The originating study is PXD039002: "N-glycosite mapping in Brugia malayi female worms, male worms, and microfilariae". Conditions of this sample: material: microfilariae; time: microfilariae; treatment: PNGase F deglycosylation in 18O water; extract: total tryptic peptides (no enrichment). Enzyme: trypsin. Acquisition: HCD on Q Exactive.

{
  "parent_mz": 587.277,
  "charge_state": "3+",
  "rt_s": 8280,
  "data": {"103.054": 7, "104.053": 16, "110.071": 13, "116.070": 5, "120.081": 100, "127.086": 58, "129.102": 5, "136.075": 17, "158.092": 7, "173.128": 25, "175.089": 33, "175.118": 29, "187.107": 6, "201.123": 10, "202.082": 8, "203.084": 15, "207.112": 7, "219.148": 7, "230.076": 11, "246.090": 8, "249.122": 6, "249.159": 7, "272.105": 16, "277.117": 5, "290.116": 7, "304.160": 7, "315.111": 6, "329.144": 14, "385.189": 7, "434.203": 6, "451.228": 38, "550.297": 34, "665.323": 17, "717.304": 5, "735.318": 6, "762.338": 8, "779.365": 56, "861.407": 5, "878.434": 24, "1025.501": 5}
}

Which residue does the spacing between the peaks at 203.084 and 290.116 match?
Peak-to-peak difference 87.032; matches serine (S), residue mass 87.032.

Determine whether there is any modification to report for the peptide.
No modifications to list.

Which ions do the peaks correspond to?
immonium M at 104.053, immonium F at 120.081, y1-17 at 158.092, internal SI-28 at 173.128, a2 at 175.089, y1 at 175.118, internal SI at 201.123, internal NS at 202.082, b2 at 203.084, internal ND at 230.076, internal MN at 246.090, internal FE-28 at 249.122, b3-18 at 272.105, internal FE at 277.117, b3 at 290.116, y2 at 304.160, internal VND at 329.144, b4-18 at 385.189, y3-17 at 434.203, y3 at 451.228, y4 at 550.297, y5 at 665.323, b7-18 at 717.304, b7 at 735.318, y6-17 at 762.338, y6 at 779.365, y7-17 at 861.407, y7 at 878.434, y8 at 1025.501

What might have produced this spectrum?
1. AMSIMNSFVNDVFER: 0.99

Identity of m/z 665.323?
The signal at m/z 665.323 corresponds to y5, namely the last 5 residues (DVFER), charge 1+.

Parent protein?
Histone H2B (Bm2874, A0A0K0J7V2), residues 157 to 171 (other genes whose proteins hold it: 3).

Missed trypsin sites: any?
Missed sites: 0.